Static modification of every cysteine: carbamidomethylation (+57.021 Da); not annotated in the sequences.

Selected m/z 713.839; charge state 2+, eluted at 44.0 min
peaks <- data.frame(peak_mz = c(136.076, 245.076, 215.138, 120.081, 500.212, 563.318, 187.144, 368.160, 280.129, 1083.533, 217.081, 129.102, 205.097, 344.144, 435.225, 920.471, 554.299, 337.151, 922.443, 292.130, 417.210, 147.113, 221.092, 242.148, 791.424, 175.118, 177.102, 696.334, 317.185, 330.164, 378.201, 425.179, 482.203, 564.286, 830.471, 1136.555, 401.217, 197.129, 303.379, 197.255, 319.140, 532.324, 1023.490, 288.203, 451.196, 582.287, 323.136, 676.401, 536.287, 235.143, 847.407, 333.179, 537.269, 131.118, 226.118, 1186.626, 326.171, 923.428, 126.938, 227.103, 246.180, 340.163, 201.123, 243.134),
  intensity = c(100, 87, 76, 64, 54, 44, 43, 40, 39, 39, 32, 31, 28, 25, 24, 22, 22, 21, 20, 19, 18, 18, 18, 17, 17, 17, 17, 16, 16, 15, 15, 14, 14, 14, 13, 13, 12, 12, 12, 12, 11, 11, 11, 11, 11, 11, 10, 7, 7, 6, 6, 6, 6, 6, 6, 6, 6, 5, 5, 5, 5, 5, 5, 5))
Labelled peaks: 147.113 -> y1 +K; 246.180 -> y2 +V; 563.318 -> y5 +PGY; 676.401 -> y6 +L; 791.424 -> y7 +D; 920.471 -> y8 +E; 1083.533 -> y9 +Y; 245.076 -> b2 +DE; 344.144 -> b3 +V; 129.102 -> y1-H2O; 217.081 -> a2; 326.171 -> internal DLP; 417.210 -> internal PGYV; 136.076 -> Y immonium
Proposed peptide: DEVYEDLPGYVK [0.99]
Calculated monoisotopic mass: 1425.6664 Da
Explained intensity: 35%
Backbone bonds with an ion: 8 of 11
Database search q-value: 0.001
Taxon: Stylophora pistillata
Residues whose order the peaks leave open: D1-E2, P8-Y10

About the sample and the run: The sample was digested using trypsin. The method of fragmentation was HCD.